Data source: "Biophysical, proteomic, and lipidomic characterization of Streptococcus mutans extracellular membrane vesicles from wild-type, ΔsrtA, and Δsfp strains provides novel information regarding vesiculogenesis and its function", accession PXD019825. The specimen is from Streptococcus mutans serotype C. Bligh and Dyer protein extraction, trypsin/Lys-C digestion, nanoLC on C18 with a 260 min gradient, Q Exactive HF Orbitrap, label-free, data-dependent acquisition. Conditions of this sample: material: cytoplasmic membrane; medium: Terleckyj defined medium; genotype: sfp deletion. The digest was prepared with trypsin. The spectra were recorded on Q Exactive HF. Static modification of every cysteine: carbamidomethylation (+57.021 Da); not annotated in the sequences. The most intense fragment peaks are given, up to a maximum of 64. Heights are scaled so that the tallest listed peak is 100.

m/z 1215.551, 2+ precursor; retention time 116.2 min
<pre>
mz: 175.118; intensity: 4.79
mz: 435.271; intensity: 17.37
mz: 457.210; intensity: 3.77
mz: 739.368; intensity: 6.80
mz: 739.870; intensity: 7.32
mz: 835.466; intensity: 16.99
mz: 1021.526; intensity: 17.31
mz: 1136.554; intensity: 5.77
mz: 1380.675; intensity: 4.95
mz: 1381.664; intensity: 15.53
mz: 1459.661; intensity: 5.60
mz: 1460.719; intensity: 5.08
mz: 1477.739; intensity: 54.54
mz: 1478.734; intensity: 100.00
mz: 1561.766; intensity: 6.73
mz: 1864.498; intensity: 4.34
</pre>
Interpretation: VYGEDGGQM[+15.9949]PPFDADALTDFIR 90%
Mods: oxidation on M9
Cleavages seen: 7 of 21
Source protein: Phosphoglucomutase (IGS65_002860, A0AAX1K4R5)
Taxon: Streptococcus mutans
Order not shown by the fragments: V1-M9, P11-F12, A14-D15, A16-D19, F20-I21
Ions assigned: y13 = 1477.739, y3 = 435.271, y9 = 1021.526, y7 = 835.466, y13 2+ isotope = 739.870, y13 2+ = 739.368, y10 = 1136.554, y12 = 1380.675, y1 = 175.118, internal-PPFD = 457.210